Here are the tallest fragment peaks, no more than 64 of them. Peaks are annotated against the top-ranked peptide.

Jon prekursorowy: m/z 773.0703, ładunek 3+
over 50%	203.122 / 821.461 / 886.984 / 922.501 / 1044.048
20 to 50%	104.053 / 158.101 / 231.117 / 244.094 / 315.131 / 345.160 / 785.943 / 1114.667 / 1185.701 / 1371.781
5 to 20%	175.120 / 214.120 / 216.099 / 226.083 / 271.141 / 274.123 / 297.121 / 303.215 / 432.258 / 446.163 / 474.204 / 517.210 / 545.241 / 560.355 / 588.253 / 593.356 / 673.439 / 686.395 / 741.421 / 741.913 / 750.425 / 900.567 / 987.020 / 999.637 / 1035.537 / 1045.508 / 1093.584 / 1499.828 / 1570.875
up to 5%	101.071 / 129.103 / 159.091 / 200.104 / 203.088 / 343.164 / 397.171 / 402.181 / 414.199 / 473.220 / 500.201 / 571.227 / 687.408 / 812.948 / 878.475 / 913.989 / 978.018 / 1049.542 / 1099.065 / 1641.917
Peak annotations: 203.122 -> a2 | 1044.048 -> y18++ | 821.461 -> y14++ | 886.984 -> y15++ | 922.501 -> y16++ | 1185.701 -> y10 | 785.943 -> y13++ | 231.117 -> b2 | 244.094 -> internal NE | 315.131 -> internal NEA | 1371.781 -> y11 | 1114.667 -> y9 | 345.160 -> b3 | 104.053 -> Imm-M | 900.567 -> y7 | 686.395 -> y11++ | 999.637 -> y8 | 987.020 -> y17++ | 673.439 -> y5 | 741.913 -> y12-NH3++ | 303.215 -> y2 | 750.425 -> y12++ | 175.120 -> y1 | 560.355 -> y4 | 474.204 -> b4 | 1035.537 -> y18-NH3++ | 545.241 -> b5 | 1499.828 -> y12 | 432.258 -> y3 | 226.083 -> internal NE-H2O | 216.099 -> internal NE-CO | 274.123 -> internal AMA | 593.356 -> y10++ | 271.141 -> internal AAQ | 741.421 -> y12-H2O++ | 1570.875 -> y13 | 297.121 -> internal NEA-H2O | 214.120 -> internal VN | 1093.584 -> y19++ | 203.088 -> internal AM | 913.989 -> y16-NH3++ | 101.071 -> Imm-Q | 402.181 -> internal MAAQ | 200.104 -> internal AQ | 159.091 -> Imm-W | 414.199 -> internal VNEA | 343.164 -> internal VNE | 812.948 -> y14-NH3++ | 978.018 -> y17-H2O++ | 1641.917 -> y14 | 878.475 -> y15-NH3++
First choice: MVNEAMAAQWADVNIIKEKR
Confidence in the match: high, 99%
Molecular formula: C100H165N29O30S2
Mass error: +7.4 ppm
Backbone bonds with an ion: 18 of 19
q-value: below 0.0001
Residues whose order the peaks leave open: N14-I15

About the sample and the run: The study covers Nitratidesulfovibrio vulgaris str. Hildenborough and Methanococcus maripaludis S2. Recorded for this sample: material: whole cells; medium: CCMA medium, anaerobic, 37 °C; time: stationary phase. Digested with trypsin. Spectra were acquired by HCD fragmentation; the instrument was Orbitrap Exploris 480.